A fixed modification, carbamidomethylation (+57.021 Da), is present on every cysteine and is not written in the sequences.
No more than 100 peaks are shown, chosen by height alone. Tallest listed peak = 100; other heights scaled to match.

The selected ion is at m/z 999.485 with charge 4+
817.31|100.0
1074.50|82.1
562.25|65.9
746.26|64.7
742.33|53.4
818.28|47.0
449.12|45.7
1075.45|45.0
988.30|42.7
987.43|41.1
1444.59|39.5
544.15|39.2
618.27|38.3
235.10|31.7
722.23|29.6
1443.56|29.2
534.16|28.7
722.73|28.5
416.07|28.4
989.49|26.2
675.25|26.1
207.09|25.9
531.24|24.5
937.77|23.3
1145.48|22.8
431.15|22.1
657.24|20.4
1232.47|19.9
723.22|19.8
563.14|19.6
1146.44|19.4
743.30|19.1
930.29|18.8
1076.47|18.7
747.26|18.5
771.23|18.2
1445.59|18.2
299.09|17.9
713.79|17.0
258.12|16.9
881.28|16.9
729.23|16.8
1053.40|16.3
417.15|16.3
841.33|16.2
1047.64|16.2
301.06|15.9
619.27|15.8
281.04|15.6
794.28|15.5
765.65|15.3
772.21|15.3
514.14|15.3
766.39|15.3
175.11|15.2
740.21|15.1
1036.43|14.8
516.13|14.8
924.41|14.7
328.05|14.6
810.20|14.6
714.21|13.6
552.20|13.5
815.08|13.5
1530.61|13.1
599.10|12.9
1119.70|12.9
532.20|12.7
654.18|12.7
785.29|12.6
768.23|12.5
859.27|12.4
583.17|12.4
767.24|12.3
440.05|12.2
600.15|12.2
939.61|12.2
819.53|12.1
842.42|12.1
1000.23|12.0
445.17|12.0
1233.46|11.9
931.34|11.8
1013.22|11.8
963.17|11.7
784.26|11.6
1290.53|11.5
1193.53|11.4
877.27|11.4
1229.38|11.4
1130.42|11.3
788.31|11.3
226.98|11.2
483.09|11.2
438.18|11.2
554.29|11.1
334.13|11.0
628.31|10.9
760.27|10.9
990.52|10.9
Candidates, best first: {"SFVDIILNQQNTQANTDSTTVSSSPNSASGLAQSDIQR": "99%"}
Calculated monoisotopic mass: 3993.9152 Da; Intensity explained: 50%; Backbone bonds with an ion: 19 of 37; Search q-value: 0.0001; Observed mass: 3993.911 Da; Residues the ladder does not order: S1-F2, N8-S23, P25-N26, I36-Q37
Peak labels:
175.11: y_1
207.09: a_2
235.10: b_2
334.13: b_3
416.07: y_3
431.15: b_4-18
449.12: b_4
514.14: y_4-17
531.24: y_4
544.15: b_5-18
562.25: b_5
563.14: b_5+i
618.27: y_5
619.27: y_5+i
657.24: b_6-18
675.25: b_6
722.23: y_14^2
729.23: y_6-17
746.26: y_6
747.26: y_6+i
788.31: b_7
817.31: y_7
818.28: y_7+i
930.29: y_8
931.34: y_8+i
987.43: y_9
1074.50: y_10
1075.45: y_10+i
1145.48: y_11
1146.44: y_11+i
1232.47: y_12
1233.46: y_12+i
1443.56: y_14
1530.61: y_15

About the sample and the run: Origin (species): Trichodesmium erythraeum IMS101. Experimental condition: strain: IMS101. Enzymatic digestion was performed using trypsin. MS/MS acquired on Orbitrap Fusion. Fragment masses are of low resolution, good to about 0.5 m/z.